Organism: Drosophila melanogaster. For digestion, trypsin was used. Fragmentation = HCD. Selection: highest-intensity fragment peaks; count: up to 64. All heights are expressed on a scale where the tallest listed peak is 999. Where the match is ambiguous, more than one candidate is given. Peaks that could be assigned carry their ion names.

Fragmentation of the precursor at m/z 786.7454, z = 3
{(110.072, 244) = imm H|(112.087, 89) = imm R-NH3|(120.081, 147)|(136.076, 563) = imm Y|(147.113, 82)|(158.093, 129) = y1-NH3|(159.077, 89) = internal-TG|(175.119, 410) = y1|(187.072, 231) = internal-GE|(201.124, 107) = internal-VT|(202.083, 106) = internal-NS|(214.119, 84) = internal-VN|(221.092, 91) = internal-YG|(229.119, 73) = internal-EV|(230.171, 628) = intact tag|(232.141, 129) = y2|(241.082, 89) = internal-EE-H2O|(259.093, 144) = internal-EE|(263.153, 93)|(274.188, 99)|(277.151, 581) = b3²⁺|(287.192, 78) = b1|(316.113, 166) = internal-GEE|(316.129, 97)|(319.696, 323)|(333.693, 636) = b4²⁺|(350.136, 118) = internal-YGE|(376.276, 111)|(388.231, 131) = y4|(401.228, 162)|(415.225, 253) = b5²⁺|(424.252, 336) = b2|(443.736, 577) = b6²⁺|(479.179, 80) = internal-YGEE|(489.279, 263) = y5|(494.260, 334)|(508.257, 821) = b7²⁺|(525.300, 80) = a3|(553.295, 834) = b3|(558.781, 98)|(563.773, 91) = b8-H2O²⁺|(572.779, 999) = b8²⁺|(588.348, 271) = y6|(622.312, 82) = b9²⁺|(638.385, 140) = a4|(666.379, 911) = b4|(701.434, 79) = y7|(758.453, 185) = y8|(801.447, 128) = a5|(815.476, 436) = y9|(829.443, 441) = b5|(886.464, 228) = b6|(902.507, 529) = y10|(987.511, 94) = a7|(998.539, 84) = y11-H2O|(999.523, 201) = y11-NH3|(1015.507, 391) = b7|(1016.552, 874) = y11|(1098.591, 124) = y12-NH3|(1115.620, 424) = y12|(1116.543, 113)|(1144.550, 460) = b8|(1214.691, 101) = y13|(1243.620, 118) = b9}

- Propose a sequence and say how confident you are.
  [+229.1629]-GHELYGEEVVNSGGIVTGVGR
Probability correct: 99%

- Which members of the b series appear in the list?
  b1, b2, b3, b4, b5, b6, b7, b8 and b9.

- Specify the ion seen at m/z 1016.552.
  What appears at m/z 1016.552 is y11, namely the last 11 residues (NSGGIVTGVGR), charge 1+.

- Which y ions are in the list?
  y1, y2, y4, y5, y6, y7, y8, y9, y10, y11, y12 and y13.